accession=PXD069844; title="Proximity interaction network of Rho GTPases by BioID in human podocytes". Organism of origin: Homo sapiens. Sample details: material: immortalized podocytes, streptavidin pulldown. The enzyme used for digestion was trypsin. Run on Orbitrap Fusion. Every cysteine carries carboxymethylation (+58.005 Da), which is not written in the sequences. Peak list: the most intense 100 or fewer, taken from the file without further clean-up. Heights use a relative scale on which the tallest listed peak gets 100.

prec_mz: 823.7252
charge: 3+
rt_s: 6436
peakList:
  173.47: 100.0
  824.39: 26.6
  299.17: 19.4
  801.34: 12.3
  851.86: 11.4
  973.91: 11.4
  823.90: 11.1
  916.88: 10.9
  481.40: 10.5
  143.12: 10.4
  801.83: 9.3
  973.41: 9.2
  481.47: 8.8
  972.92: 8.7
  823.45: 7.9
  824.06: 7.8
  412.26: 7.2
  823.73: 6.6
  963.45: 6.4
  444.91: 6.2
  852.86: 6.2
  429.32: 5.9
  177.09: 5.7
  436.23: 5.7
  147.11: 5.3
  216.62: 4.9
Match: AVQLLLETSADNQHYYCDSLK
Probability correct: 0.90
Alternatives: none
Modifications: only the fixed ones | Calculated mass: 2468.1530 Da | Mass error: +0.3 ppm | Explained intensity: 28% | Cleavages seen: 6 of 20 | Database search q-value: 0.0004 | Protein match: WD repeat-containing protein 11 (WDR11, Q9BZH6)
Ions assigned: 143.12 = a2+, 147.11 = y1+, 299.17 = b3+, 412.26 = b4+, 801.34 = y13++, 851.86 = y14++, 972.92 = y16++, 973.41 = y16++ iso1, 973.91 = y16++ iso2